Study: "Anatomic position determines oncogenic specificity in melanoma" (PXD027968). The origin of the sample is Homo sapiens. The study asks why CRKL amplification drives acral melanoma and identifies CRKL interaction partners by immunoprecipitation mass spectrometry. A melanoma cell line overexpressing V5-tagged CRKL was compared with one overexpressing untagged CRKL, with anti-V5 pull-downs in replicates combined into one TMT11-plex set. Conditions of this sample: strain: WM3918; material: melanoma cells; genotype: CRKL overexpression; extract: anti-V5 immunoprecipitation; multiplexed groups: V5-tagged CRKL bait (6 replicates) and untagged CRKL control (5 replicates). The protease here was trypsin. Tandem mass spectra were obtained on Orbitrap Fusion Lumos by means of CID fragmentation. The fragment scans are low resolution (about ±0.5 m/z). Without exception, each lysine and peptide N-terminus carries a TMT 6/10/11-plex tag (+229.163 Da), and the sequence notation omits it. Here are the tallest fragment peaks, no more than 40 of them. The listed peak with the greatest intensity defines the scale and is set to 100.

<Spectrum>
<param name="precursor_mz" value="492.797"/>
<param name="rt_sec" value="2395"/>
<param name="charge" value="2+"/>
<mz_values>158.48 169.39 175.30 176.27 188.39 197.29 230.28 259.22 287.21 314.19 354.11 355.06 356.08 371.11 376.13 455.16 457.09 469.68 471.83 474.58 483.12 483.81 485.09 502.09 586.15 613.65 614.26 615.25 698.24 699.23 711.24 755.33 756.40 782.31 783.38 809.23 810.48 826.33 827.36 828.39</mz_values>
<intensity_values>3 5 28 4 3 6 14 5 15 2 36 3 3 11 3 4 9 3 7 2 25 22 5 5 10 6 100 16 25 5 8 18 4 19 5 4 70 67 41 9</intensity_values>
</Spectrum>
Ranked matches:
- GPVMPVR [0.95]
Modified residues: only the fixed ones | Chemical formula: C41[13C]4H78N11[15N]O10S | Theoretical neutral mass: 983.5789 Da | Explained intensity: 64% | Bond coverage: 5 of 6 | Organism: Homo sapiens | Stretches of unproven order: P2-V3
Fragment annotation:
175.30,y1
259.22,a1
287.21,b1
354.11,y3-NH3
355.06,y3-NH3 M+1
371.11,y3
455.16,a3
483.12,b3
483.81,precursor-H2O++
485.09,y4-NH3
502.09,y4
614.26,b4
615.25,b4 M+1
698.24,y6
699.23,y6 M+1
711.24,b5
782.31,a6
810.48,b6